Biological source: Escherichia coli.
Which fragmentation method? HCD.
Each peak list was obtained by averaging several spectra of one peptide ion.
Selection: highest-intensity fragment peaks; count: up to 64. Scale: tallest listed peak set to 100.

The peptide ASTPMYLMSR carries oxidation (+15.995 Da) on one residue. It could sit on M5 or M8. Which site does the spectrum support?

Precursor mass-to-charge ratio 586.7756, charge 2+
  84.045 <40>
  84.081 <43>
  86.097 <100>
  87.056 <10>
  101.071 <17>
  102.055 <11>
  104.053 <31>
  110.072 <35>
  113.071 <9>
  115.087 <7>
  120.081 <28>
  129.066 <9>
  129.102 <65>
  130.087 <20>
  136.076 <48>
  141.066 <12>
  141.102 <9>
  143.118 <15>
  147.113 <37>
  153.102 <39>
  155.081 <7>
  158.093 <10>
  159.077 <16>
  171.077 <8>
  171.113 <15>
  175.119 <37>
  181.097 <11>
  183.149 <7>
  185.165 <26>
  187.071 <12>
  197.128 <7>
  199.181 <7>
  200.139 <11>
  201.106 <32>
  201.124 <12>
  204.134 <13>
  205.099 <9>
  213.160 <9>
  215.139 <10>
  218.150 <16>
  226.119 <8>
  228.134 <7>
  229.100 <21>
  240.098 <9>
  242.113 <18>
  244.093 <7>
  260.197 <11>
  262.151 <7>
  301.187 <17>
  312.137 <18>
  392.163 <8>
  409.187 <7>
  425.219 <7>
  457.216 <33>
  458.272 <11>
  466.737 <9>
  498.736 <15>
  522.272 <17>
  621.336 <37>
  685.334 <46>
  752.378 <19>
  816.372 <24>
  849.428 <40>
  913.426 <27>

The residue carrying it is M8: ASTPMYLM[+15.9949]SR. Fits M8, not M5: y3 at 409.187, y4 at 522.272 and y5 at 685.334.

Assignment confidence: 99%
Interpreted peaks: immonium L/I 86.097, immonium Y 136.076, y5 685.334, y7-CH4SO 849.428, y5-CH4SO 621.336, y1 175.119, y7²⁺ 457.216, immonium M 104.053, y7 913.426, y6 816.372, y6-CH4SO 752.378, b3-H2O 242.113, y4 522.272, b2 159.077, y8-H2O²⁺ 498.736, b2-H2O 141.066, y4-CH4SO 458.272, y1-NH3 158.093, y3-NH3 392.163, y2 262.151, y3 409.187, y7-CH4SO²⁺ 425.219